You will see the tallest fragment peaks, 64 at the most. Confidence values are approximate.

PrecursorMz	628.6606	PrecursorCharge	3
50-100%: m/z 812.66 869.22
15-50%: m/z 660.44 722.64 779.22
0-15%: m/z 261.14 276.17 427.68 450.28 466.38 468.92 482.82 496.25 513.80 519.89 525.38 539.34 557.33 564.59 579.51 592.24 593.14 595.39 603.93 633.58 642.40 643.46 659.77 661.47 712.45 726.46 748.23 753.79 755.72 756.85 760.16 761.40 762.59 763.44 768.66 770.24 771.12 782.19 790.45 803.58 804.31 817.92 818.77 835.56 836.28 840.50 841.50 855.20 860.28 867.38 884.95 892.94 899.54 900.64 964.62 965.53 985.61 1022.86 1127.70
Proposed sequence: FQLTGIPPMPRGQAELE
Probability correct: 99%
Molecular formula: C84H134N22O25S; Error: -0.6 ppm; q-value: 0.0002; Neutral mass: 1882.960 Da; Stretches of unproven order: F1-Q2, L3-I6, P8-M9, P10-Q13, L16-E17
Peaks accounted for: 869.22: y16++ or b16++ | 812.66: b15++ | 660.44: b6 | 748.23: b14++ | 899.54: y8 | 261.14: y2 | 661.47: b6 isotope | 860.28: b16-H2O++ or y16-H2O++ | 1127.70: y10 | 642.40: b6-H2O | 276.17: b2 | 450.28: y8++ | 712.45: b13++ | 985.61: b9 | 900.64: y8 isotope

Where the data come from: Source species: Schizosaccharomyces pombe OY26. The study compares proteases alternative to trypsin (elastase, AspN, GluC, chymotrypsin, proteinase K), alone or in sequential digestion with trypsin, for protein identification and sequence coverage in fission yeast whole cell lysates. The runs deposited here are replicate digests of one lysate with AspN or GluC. Recorded for this sample: strain: oy26; material: whole cell lysate; extract: in-gel digest with GluC. Proteins were cut into peptides with Glu-C. The instrument in this experiment was LTQ Orbitrap Elite; ions were fragmented by CID. Fragment tolerance: 0.5 m/z.